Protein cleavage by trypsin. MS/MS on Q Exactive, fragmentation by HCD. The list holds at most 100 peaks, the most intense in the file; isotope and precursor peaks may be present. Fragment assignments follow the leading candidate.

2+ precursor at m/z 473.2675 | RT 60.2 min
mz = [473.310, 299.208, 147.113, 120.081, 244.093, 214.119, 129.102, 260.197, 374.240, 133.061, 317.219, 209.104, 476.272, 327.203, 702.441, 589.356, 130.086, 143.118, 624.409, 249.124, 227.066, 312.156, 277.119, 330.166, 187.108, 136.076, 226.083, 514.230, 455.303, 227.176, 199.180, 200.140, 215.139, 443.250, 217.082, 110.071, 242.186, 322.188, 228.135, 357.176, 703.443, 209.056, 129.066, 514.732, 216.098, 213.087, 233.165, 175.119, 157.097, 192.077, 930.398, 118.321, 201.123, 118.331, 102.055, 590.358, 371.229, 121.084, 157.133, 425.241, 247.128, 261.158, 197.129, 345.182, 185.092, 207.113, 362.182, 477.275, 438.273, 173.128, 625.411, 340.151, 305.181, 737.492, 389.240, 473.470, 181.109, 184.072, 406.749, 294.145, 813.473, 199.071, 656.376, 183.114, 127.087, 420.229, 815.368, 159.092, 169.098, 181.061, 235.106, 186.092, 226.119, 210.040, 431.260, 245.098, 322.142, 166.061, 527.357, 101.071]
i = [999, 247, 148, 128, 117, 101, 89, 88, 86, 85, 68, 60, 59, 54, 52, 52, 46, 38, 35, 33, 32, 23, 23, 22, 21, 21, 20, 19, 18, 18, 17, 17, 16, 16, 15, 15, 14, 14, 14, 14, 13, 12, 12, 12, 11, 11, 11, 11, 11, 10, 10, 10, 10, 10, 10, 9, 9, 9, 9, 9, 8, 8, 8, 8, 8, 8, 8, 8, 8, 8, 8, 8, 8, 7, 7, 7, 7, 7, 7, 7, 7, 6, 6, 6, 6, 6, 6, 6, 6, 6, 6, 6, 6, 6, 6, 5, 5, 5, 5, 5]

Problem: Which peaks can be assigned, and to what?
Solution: 101.07 imm Q, 102.06 imm E, 129.10 y1-H2O, 130.09 y1-NH3, 147.11 y1, 216.10 a2, 226.08 b2-H2O, 227.07 b2-NH3, 242.19 y2-H2O, 244.09 b2, 245.10 b2 isotope, 260.20 y2, 312.16 internal-ISE-H2O, 330.17 internal-ISE, 340.15 b3-NH3, 357.18 b3, 371.23 y3-H2O, 389.24 y3, 406.75 y7-H2O 2+, 443.25 internal-LISE, 476.27 y4, 477.28 y4 isotope, 589.36 y5, 590.36 y5 isotope, 702.44 y6, 703.44 y6 isotope, 813.47 y7-NH3

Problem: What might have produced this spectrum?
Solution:
#1 DQLISELK [confident]

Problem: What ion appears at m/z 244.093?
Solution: The signal at m/z 244.093 corresponds to b2, namely the first 2 residues (DQ), charge 1+.

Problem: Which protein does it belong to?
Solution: Golgin subfamily A member 3 (GOLGA3, Q08378, Homo sapiens), residues 863 to 870.